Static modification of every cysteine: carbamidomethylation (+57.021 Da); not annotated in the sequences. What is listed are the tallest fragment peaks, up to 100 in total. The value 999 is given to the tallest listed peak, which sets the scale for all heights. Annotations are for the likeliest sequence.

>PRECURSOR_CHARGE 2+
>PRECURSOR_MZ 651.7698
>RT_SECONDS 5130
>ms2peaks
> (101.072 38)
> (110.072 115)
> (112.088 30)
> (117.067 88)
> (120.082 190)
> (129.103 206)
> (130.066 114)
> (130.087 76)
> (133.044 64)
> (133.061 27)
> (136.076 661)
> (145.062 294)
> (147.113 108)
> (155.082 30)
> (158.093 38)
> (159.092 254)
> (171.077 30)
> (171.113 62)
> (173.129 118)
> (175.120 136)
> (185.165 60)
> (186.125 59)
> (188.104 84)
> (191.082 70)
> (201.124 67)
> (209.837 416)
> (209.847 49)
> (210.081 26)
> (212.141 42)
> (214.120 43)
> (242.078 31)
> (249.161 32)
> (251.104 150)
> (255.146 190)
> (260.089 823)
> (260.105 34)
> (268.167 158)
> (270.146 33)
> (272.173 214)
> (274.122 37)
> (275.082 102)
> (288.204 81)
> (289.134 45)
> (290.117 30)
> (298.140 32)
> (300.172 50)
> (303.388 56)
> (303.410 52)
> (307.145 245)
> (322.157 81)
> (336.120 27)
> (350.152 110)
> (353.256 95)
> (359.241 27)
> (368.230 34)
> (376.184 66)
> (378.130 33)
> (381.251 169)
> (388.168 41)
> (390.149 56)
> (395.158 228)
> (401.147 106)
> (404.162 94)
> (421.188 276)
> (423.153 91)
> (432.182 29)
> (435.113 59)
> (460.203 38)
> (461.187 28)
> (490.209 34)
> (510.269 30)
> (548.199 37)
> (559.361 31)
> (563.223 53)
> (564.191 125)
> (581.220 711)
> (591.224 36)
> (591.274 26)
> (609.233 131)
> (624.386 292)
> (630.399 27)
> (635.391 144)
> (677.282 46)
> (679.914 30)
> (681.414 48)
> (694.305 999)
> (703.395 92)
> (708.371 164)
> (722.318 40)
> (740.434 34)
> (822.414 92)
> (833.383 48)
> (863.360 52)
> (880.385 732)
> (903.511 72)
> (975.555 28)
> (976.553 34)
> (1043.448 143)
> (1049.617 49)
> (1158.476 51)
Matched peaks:
m/z 147.11: y1
m/z 307.15: y2
m/z 421.19: y3
m/z 581.22: y4
m/z 694.31: y5
m/z 880.39: y6
m/z 1043.45: y7
m/z 1158.48: y8
m/z 145.06: b2
m/z 260.09: b3
m/z 423.15: b4
m/z 609.23: b5
m/z 722.32: b6
m/z 129.10: y1-H2O
m/z 130.09: y1-NH3
m/z 289.13: y2-H2O
m/z 290.12: y2-NH3
m/z 404.16: y3-NH3
m/z 564.19: y4-NH3
m/z 677.28: y5-NH3
m/z 863.36: y6-NH3
m/z 432.18: y6-NH3++
m/z 242.08: b3-H2O
m/z 591.22: b5-H2O
m/z 117.07: a2
m/z 395.16: a4
m/z 274.12: int LC
m/z 275.08: int CN
m/z 300.17: int WL
m/z 322.16: int YW-CO
m/z 336.12: int GDY
m/z 350.15: int YW
m/z 388.17: int LCN
m/z 435.11: int CNC
m/z 460.20: int WLC
m/z 548.20: int LCNC
m/z 133.04: imm. C(cam)
m/z 136.08: imm. Y
m/z 159.09: imm. W
Leading candidate: SGDYWLCNCK
Confidence in the match: 99%
Precursor mass error: +6.3 ppm
Share of listed intensity explained: 60%
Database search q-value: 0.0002
From protein: RE40412p (Dmel\CG3420, Q8SYQ8)
Protein positions: 105-114
Taxon: Drosophila melanogaster
Probable second peptide in the scan: KVGLAEAATSTVNPTTAYR, charge 3, m/z 650.69; its peaks: y1 175.12, y4 510.27, y6 708.37, b8 740.43, y7 822.41

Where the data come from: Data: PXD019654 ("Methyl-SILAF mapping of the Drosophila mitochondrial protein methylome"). The sample originates from Drosophila melanogaster. The digest was prepared with trypsin. MS/MS fragmentation: HCD.